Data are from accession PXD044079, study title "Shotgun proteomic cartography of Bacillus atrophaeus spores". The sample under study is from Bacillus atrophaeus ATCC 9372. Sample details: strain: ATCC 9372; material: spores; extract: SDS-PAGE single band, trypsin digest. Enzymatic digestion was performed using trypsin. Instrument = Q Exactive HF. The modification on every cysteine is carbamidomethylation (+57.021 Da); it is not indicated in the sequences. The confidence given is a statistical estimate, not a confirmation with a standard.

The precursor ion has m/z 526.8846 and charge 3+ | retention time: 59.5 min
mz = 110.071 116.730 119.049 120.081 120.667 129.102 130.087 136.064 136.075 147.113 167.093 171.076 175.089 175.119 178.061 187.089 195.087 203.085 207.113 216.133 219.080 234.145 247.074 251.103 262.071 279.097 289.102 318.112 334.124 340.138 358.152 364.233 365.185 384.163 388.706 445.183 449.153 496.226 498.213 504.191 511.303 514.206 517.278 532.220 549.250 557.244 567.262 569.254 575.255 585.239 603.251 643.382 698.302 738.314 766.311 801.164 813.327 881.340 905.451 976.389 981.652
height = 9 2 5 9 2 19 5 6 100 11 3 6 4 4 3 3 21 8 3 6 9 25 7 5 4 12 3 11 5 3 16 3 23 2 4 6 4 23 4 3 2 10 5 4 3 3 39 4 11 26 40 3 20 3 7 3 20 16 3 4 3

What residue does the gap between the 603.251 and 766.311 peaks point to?
Spacing 163.060 -> tyrosine (Y), residue mass 163.063.

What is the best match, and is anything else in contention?
GHYSSAYDMAMMSK
Estimated confidence: 0.99

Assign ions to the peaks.
136.075 imm. Y | 603.251 b6+ | 567.262 y5+ | 585.239 b6-H2O+ | 234.145 y2+ | 496.226 y4+ | 365.185 y3+ | 195.087 b2+ | 813.327 y7+ | 698.302 y6+ | 129.102 y1-H2O+ | 358.152 b3+ | 881.340 b8+ | 279.097 YD internal | 318.112 DMA internal | 575.255 a6+ | 147.113 y1+ | 514.206 b5-H2O+ | 219.080 MS internal | 110.071 imm. H | 203.085 MA internal | 766.311 b7+ | 247.074 DM internal | 216.133 y2-H2O+ | 445.183 b4+ | 334.124 MAM internal | 251.103 YS internal | 130.087 y1-NH3+ | 175.089 MA-CO internal | 976.389 y8+ | 449.153 DMAM internal | 340.138 b3-H2O+ | 167.093 a2+ | 738.314 a7+ | 549.250 y5-H2O+

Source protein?
serine-type D-Ala-D-Ala carboxypeptidase (BATR1942_10020, A0ABM5LYH5), residues 171 to 184.